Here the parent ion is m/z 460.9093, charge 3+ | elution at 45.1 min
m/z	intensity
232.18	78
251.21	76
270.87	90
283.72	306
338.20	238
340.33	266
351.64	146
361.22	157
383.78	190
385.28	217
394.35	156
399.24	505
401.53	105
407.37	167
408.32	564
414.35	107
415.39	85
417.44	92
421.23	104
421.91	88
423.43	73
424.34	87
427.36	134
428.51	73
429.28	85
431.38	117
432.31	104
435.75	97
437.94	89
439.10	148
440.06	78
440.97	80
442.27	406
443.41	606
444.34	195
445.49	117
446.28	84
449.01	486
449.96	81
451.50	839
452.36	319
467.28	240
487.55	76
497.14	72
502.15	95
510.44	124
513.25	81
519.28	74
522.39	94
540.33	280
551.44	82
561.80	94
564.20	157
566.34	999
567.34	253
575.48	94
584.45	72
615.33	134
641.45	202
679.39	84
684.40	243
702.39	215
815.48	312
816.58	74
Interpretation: SREELSIVEYR
Assignment confidence: confident, 99%
Close rivals: none
Modifications: none
Bond coverage: 5 of 10
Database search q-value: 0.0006
Neutral mass: 1379.706 Da
Marked peaks:
- 566.34: y4
- 408.32: b7²⁺
- 399.24: b7-H2O²⁺
- 449.01: b8-H2O²⁺
- 815.48: b7
- 283.72: y4²⁺
- 340.33: y5²⁺
- 567.34: y4 13C
- 684.40: b6-H2O
- 467.28: y3
- 338.20: y2
- 702.39: b6
- 383.78: y6²⁺
- 351.64: b6²⁺
- 615.33: b5
- 522.39: b9²⁺
- 679.39: y5
- 816.58: b7 13C

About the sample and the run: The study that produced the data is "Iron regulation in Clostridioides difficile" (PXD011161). Biological source: Clostridioides difficile 050-P50-2011. Cells lysed by sonication in urea/thiourea/CHAPS buffer, acetone precipitation, SDS-PAGE with lanes cut into 10 slices, in-gel trypsin digestion; nanoLC (self-packed C18, 80 min acetic acid/acetonitrile gradient) on an Orbitrap Elite. Conditions of this sample: material: cells (cytoplasmic proteome); genotype: wild type; treatment: low iron; dose: 0.2 µM iron; time: exponential growth phase; medium: Clostridium difficile minimal medium (CDMM). Digest: trypsin. Fragmentation: CID; instrument: LTQ Orbitrap Elite. Low-resolution MS/MS; allow 0.5 m/z on fragment masses.